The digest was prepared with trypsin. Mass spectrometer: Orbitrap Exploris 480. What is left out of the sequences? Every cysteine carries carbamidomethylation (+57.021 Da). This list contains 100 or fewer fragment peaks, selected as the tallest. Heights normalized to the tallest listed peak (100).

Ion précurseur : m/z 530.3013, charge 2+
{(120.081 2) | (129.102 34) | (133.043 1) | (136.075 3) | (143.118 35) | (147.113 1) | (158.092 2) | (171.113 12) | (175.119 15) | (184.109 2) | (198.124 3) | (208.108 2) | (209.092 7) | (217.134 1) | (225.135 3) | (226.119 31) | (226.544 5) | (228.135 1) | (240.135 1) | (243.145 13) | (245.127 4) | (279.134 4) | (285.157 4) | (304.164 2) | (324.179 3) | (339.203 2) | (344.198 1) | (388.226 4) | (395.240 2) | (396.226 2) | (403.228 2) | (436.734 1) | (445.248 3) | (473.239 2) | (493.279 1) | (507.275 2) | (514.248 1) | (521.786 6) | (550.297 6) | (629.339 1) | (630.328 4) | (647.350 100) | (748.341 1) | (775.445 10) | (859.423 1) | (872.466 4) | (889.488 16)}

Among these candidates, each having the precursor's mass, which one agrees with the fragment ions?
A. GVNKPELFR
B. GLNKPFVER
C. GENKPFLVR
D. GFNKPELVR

Chosen: B (GLNKPFVER). Count the b and y ions that match: 2 for A, 12 for B, 1 for C and 1 for D.

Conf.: 0.99
Matched peaks: 175.119 (y1), 304.164 (y2), 403.228 (y3), 550.297 (y4), 647.350 (y5), 324.179 (y5²⁺), 775.445 (y6), 388.226 (y6²⁺), 889.488 (y7), 445.248 (y7²⁺), 171.113 (b2), 285.157 (b3), 158.092 (y1-NH3), 629.339 (y5-H2O), 630.328 (y5-NH3), 872.466 (y7-NH3), 436.734 (y7-NH3²⁺), 395.240 (b4-H2O), 396.226 (b4-NH3), 198.124 (b4-H2O²⁺), 493.279 (b5-NH3), 143.118 (a2), 521.786 (prec-NH3²⁺), 217.134 (internal PF-CO), 228.135 (internal LN), 243.145 (internal NK), 245.127 (internal PF), 344.198 (internal PFV), 473.239 (internal PFVE), 120.081 (imm F)